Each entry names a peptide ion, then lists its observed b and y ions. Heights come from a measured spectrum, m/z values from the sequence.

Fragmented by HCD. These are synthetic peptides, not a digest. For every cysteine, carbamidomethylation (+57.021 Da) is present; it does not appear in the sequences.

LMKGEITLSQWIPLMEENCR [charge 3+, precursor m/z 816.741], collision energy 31
175.1190 | 3 y1
245.1318 | 1 b2
335.1496 | 1 y2
430.2483 | 1 b4
443.7570 | 1 b8++
449.1925 | 5 y3
487.2730 | 2 b9++
524.7311 | 28 y8++
551.3022 | 2 b10++
559.2908 | 3 b5
578.2351 | 6 y4
581.2732 | 3 y9++
644.3419 | 7 b11++
672.3749 | 6 b6
700.8840 | 1 b12++
707.2777 | 10 y5
773.4226 | 4 b7
838.3182 | 18 y6
886.5067 | 5 b8
951.4023 | 7 y7
973.5387 | 3 b9
1048.4551 | 100 y8
1101.5973 | 12 b10
1161.5391 | 4 y9
1287.6765 | 8 b11
1347.6184 | 2 y10
1400.7606 | 3 b12

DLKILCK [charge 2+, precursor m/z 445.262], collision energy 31
147.1128 | 20 y1
229.1183 | 10 b2
307.1435 | 66 y2
331.2069 | 48 y5++
357.2133 | 8 b3
387.7489 | 55 y6++
420.2275 | 55 y3
470.2973 | 23 b4
533.3116 | 100 y4
583.3813 | 10 b5
661.4066 | 76 y5
743.4120 | 3 b6
774.4906 | 2 y6

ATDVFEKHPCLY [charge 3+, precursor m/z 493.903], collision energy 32
173.0921 | 52 b2
182.0812 | 100 y1
288.1190 | 27 b3
295.1652 | 21 y2
387.1874 | 8 b4
455.1959 | 17 y3
464.7298 | 5 b8++
473.7262 | 4 y7++
513.2562 | 4 b9++
547.2604 | 42 y8++
552.2487 | 81 y4
593.2715 | 26 b10++
596.7946 | 17 y9++
654.3081 | 28 y10++
689.3076 | 15 y5
704.8319 | 18 y11++
817.4025 | 30 y6
928.4523 | 7 b8
946.4451 | 38 y7
1093.5135 | 46 y8
1192.5819 | 5 y9

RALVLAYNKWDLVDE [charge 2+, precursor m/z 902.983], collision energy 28
148.0604 | 16 y1
263.0874 | 10 y2
341.2296 | 8 b3
440.2980 | 16 b4
553.3820 | 32 b5
608.3535 | 16 b10++
624.4191 | 35 b6
665.8669 | 52 b11++
722.4090 | 29 b12++
771.9432 | 52 b13++
787.4825 | 33 b7
829.4567 | 100 b14++
901.5254 | 36 b8
1029.6204 | 28 b9
1215.6997 | 12 b10

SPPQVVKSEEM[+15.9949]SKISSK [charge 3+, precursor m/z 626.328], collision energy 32
147.1128 | 8 y1
185.0921 | 34 b2
234.1448 | 3 y2
282.1448 | 4 b3
321.1768 | 10 y3
434.2609 | 5 y4
509.2718 | 3 b5
571.2739 | 2 y10++
635.3214 | 5 y11++
649.3879 | 3 y6
684.8556 | 6 y12++
734.3898 | 10 y13++
778.9031 | 2 b14++
798.4191 | 11 y14++
822.4191 | 3 b15++
846.9455 | 100 y15++
865.9351 | 2 b16++
925.4659 | 3 y8
1054.5085 | 4 y9
1141.5405 | 8 y10
1269.6355 | 5 y11
1467.7723 | 2 y13

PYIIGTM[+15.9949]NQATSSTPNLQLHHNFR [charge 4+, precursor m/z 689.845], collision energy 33
175.1190 | 15 y1
261.1234 | 71 b2
322.1874 | 4 y2
355.6777 | 3 y5++
374.2074 | 68 b3
425.8950 | 3 y10+++
436.2303 | 14 y3
487.2915 | 26 b4
532.7911 | 7 y8++
544.3130 | 7 b5
551.2815 | 3 y14+++
573.2892 | 33 y4
589.8125 | 7 y9++
638.3389 | 100 y10++
645.3607 | 10 b6
688.8627 | 22 y11++
710.3481 | 33 y5
732.3787 | 27 y12++
774.3829 | 9 b21+++
775.8948 | 40 y13++
792.3961 | 12 b7
823.4322 | 20 y6
826.4186 | 64 y14++
861.9371 | 30 y15++
906.4390 | 11 b8
951.4908 | 19 y7
1064.5748 | 6 y8
1178.6178 | 5 y9
1275.6705 | 26 y10

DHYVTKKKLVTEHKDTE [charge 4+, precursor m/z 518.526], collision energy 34
148.0604 | 100 y1
249.1081 | 11 y2
253.0931 | 92 b2
315.1481 | 19 y5++
404.9082 | 5 b10+++
416.1565 | 32 b3
430.1932 | 8 y7++
436.7349 | 8 b7++
443.2454 | 12 y11+++
479.7274 | 5 y8++
492.2300 | 22 y4
500.7823 | 8 b8++
515.2249 | 5 b4
519.6263 | 6 y13+++
536.2695 | 10 y9++
557.3244 | 8 b9++
600.3170 | 19 y10++
607.0035 | 33 y15+++
608.3318 | 8 b15+++
629.2889 | 32 y5
642.0144 | 8 b16+++
664.3644 | 13 y11++
758.3315 | 7 y6
778.9358 | 12 y13++
859.3792 | 9 y7